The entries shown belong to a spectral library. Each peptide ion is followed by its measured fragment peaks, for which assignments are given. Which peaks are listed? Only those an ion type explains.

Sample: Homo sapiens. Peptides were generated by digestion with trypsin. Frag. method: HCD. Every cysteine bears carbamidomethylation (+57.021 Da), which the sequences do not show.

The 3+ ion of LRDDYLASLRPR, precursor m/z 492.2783
136.077 Th, 0.32 "imm. Y"
175.120 Th, 0.27 "y1"
253.168 Th, 0.39 "b2-NH3"
255.146 Th, 0.09 "y2-NH3"
272.174 Th, 0.43 "y2"
411.246 Th, 0.18 "y3-NH3"
428.268 Th, 0.10 "internal-ASLR"
454.586 Th, 0.20 "y11 3+"
486.274 Th, 0.31 "p-H2O 3+"
486.606 Th, 0.78 "p-NH3 3+"
488.292 Th, 0.83 "y8 2+"
500.249 Th, 1.00 "b4"
524.333 Th, 0.23 "y4-NH3"
545.808 Th, 0.19 "y9 2+"
594.815 Th, 0.19 "y10-NH3 2+"
602.331 Th, 0.20 "b10 2+"
603.322 Th, 0.88 "y10 2+"
611.365 Th, 0.55 "y5-NH3"
628.394 Th, 0.20 "y5"
663.315 Th, 0.98 "b5"
672.857 Th, 0.23 "y11-NH3 2+"
673.363 Th, 0.35 "y11-NH3 2+ isotope"
682.402 Th, 0.50 "y6-NH3"
699.428 Th, 0.10 "y6"
776.401 Th, 0.34 "b6"
Reliability: almost certain